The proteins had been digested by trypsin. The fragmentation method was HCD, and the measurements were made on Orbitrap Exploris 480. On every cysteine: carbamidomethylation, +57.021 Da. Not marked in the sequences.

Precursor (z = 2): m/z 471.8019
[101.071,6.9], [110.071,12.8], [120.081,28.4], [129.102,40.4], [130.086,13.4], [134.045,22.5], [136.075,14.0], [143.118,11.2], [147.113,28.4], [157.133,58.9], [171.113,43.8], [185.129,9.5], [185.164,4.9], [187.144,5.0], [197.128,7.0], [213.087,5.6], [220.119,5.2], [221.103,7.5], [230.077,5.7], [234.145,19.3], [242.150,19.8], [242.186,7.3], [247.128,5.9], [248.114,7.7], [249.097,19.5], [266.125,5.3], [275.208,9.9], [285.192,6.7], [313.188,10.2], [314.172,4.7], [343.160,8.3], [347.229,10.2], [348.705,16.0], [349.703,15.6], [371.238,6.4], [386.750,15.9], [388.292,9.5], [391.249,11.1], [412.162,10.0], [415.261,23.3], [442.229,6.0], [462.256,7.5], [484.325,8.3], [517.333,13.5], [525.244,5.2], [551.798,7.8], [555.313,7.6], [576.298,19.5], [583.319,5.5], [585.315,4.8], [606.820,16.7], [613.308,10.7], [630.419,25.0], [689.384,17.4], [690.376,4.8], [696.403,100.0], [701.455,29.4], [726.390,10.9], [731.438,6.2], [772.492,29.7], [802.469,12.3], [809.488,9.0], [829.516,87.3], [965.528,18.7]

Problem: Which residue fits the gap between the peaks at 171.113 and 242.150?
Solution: Gap 71.037: alanine (A), residue mass 71.037.

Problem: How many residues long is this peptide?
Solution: A total of 9 residues.

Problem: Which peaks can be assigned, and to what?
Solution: 147.113 -> y1 +K, 275.208 -> y2 +K, 388.292 -> y3 +L, 517.333 -> y4 +E, 630.419 -> y5 +L, 701.455 -> y6 +A, 772.492 -> y7 +A, 386.750 -> y7^2+, 829.516 -> y8 +G, 415.261 -> y8^2+, 171.113 -> b2 +LG, 242.150 -> b3 +A, 313.188 -> b4 +A, 555.313 -> b6 +LE, 129.102 -> y1-H2O, 130.086 -> y1-NH3, 143.118 -> a2, 285.192 -> a4, 314.172 -> int. ALE

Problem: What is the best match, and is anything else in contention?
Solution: LGAALELKK
Reliability: 99%